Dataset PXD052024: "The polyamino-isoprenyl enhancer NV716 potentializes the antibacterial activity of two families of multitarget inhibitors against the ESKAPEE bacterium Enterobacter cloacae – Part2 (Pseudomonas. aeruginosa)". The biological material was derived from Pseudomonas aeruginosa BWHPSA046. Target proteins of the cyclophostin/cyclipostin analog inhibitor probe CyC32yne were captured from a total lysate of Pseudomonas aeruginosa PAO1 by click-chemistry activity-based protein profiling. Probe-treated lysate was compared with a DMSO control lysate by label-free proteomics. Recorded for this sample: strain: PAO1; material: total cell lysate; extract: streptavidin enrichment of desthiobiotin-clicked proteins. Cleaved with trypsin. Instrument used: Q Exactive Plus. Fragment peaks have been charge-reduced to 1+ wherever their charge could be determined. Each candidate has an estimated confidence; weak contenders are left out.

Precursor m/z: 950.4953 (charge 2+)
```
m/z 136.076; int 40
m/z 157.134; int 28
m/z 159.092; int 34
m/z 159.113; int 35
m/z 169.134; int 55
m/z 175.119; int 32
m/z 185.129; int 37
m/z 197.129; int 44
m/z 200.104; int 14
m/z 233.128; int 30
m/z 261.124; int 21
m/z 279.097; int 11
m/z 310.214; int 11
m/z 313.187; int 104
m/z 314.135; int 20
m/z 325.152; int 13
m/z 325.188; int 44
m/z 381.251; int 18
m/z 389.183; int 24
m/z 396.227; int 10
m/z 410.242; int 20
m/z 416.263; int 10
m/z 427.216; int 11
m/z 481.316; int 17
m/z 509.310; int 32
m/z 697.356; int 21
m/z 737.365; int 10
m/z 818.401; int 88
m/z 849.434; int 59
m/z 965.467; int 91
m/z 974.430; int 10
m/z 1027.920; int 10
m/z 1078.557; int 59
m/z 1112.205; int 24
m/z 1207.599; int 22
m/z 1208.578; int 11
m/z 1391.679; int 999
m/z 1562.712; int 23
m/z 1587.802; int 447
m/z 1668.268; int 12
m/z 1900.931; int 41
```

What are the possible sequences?
- IAQPVPSELFGSEELQR | confident, 99%

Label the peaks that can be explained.
157.134,a2
169.134,int PV-CO
175.119,y1
185.129,b2
197.129,int PV
200.104,int AQ
313.187,b3
314.135,int PSE
325.188,int QPV
396.227,int AQPV
410.242,b4
416.263,y3
427.216,int PSEL
481.316,a5
509.310,b5
737.365,y13-NH3++
818.401,y7
849.434,y15-H2O++
965.467,y8
1078.557,y9
1207.599,y10
1391.679,y12
1587.802,y14